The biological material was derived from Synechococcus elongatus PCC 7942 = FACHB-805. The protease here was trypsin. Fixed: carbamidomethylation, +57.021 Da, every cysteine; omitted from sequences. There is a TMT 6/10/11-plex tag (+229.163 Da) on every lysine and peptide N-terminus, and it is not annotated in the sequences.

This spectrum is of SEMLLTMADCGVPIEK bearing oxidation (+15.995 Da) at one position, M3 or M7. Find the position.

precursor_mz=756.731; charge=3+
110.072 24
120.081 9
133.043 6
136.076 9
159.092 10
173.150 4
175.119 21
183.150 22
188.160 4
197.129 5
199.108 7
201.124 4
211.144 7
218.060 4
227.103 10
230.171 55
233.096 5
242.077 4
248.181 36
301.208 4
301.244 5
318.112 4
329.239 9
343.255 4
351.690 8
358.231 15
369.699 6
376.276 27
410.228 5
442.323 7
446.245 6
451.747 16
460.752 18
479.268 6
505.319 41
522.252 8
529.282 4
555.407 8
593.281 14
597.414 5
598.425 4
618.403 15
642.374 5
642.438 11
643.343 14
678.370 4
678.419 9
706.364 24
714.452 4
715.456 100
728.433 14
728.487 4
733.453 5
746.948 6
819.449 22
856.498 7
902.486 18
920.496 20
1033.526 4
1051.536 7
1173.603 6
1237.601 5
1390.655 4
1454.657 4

The observation of b_4 at 706.364, b_5 at 819.449 and b_6 at 920.496 is consistent with M3 and inconsistent with M7. The site is M3, and the peptide is written SEM[Oxidation]LLTMADCGVPIEK.

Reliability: 0.99
Annotated peaks: 715.456 y_4, 230.171 intact tag, 505.319 y_2, 376.276 y_1, 706.364 b_4, 819.449 b_5, 183.150 PI-CO internal, 920.496 b_6, 902.486 b_6-H2O, 358.231 y_4 2+, 618.403 y_3, 593.281 b_3, 1051.536 b_7, 211.144 PI internal, 856.498 b_6-CH4SO, 1173.603 b_9-CH4SO, 133.043 imm. C(cam), 446.245 b_2, 233.096 TM internal, 1237.601 b_9, 197.129 VP internal, 529.282 b_3-CH4SO, 678.370 a_4, 218.060 CG internal, 1454.657 b_11, 318.112 MAD internal, 1033.526 b_7-H2O, 1390.655 b_11-CH4SO